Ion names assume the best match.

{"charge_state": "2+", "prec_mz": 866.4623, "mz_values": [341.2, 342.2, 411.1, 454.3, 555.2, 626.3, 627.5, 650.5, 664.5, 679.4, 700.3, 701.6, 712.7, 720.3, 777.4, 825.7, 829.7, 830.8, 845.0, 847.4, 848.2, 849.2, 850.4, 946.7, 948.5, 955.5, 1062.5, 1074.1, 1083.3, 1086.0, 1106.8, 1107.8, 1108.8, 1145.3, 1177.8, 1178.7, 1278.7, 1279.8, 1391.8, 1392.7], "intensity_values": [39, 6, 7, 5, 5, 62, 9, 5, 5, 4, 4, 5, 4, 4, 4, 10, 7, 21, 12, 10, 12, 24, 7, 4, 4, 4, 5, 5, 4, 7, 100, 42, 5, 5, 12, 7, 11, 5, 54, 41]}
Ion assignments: 341.2 is y3 | 454.3 is y4 | 555.2 is b5 | 626.3 is b6 | 627.5 is b6 M+1 | 679.4 is y6-17 | 777.4 is b8-17 | 825.7 is y7 | 1106.8 is y10 | 1107.8 is y10 M+1 | 1177.8 is y11 | 1178.7 is y11 M+1 | 1278.7 is b12 | 1279.8 is b12 M+1 | 1391.8 is b13 | 1392.7 is b13 M+1
Leading candidate: [Gln->pyro-Glu]-QSIENAPALEELLPPK - 90%
Modified residues: cyclisation to pyroglutamate on the N-terminus
Calculated mass: 1730.9091 Da
Mass error: +0.6 ppm
Explained intensity: 70%
Bond coverage: 5 of 15
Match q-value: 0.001
Precursor neutral mass: 1730.910 Da

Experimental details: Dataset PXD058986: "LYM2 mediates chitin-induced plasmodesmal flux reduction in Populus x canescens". Sampled organism(s): Populus tremula x Populus alba. Recorded for this sample: strain: INRA 717-1B4; material: leaf; extract: chitin bead affinity pull-down, SDS-PAGE gel slice in-gel tryptic digest. Proteins were cut into peptides with trypsin. Acquisition instrument: LTQ Orbitrap Velos. Low-resolution MS/MS; allow 0.5 m/z on fragment masses.